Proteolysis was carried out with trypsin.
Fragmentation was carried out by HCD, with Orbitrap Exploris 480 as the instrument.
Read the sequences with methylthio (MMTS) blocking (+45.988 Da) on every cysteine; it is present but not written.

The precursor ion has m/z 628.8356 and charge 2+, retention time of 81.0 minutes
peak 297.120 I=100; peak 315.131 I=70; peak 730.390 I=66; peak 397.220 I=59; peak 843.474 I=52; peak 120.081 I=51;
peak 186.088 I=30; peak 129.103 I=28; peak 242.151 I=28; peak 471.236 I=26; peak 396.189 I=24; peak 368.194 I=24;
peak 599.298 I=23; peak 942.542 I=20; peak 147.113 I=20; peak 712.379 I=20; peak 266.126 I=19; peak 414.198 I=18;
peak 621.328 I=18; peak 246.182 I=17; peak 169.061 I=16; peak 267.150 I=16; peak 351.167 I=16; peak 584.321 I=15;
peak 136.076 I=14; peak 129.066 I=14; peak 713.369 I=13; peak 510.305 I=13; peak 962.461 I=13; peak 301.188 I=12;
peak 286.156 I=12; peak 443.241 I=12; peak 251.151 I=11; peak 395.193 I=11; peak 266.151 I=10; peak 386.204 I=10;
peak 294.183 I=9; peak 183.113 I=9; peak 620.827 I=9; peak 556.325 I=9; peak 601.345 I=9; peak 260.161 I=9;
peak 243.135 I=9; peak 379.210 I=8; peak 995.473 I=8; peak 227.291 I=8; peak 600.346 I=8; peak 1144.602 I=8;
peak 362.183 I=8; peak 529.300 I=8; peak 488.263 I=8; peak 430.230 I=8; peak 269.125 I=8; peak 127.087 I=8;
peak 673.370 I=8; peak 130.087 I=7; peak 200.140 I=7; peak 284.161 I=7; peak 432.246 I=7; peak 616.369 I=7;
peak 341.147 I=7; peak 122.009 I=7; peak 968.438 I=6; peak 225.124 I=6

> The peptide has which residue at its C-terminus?
Residue: leucine or isoleucine (L/I).

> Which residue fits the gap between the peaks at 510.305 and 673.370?
Between the peaks lies a gap of 163.065, matching tyrosine (Y), for which the residue mass is 163.063.

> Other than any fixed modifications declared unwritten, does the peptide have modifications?
No.

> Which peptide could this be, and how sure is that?
EGQVIGYLHQL (near certain)

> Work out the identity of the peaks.
260.161 (y2) | 397.220 (y3) | 510.305 (y4) | 673.370 (y5) | 730.390 (y6) | 843.474 (y7) | 942.542 (y8) | 315.131 (b3) | 414.198 (b4) | 242.151 (y2-H2O) | 243.135 (y2-NH3) | 379.210 (y3-H2O) | 713.369 (y6-NH3) | 169.061 (b2-H2O) | 297.120 (b3-H2O) | 396.189 (b4-H2O) | 386.204 (a4) | 186.088 (int(GQ)) | 251.151 (int(LH)) | 266.126 (int(HQ)) | 471.236 (int(GYLH)) | 136.076 (Y immonium)

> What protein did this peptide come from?
tRNA (guanine(37)-N1)-methyltransferase (AT9943_LOCUS13765, A0A7G2ERT9), residues 716 to 726 (shared; other genes: 2).

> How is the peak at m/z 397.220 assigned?
Assignment for m/z 397.220: y3, i.e. the last 3 residues (HQL), charge 1+.